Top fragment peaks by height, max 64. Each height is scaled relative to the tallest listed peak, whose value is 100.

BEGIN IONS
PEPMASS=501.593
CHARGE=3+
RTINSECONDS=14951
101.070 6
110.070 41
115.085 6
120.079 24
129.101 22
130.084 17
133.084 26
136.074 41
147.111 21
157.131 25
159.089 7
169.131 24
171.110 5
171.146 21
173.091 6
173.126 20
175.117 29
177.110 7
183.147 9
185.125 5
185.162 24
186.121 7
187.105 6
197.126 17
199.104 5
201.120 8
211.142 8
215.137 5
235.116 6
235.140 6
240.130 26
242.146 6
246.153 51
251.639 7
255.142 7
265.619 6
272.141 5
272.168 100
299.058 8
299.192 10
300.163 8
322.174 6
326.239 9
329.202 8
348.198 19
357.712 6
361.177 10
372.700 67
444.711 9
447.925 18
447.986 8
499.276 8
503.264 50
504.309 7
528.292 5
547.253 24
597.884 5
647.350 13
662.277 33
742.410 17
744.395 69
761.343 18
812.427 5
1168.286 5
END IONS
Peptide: PLHPTPVVDWDAR, probability 99%
Elemental formula: C69H103N19O19; Calculated monoisotopic mass: 1501.7678 Da; Cleavages seen: 9 of 12; Source protein: Activated CDC42 kinase 1 (TNK2, Q07912); Residues: 615-627; Measured neutral mass: 1501.757 Da; Order taken from the database: P1-L2, P4-P6
Fragment assignments:
175.117: y1
246.153: y2
361.177: y3
547.253: y4
662.277: y5
761.343: y6
211.142: b2
348.198: b3
322.174: b6(2+)
742.410: b7
265.619: y4-17(2+)
528.292: b5-18
183.147: a2
110.070: imm H
159.089: imm W

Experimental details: Taxon: Homo sapiens. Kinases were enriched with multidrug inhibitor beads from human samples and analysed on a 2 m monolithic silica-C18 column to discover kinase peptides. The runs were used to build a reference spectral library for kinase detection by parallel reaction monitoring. Sample details: extract: multidrug inhibitor bead kinase enrichment; method: 2 m monolithic silica-C18 column, Q Exactive. The protease used was trypsin. Method used for fragmentation: HCD.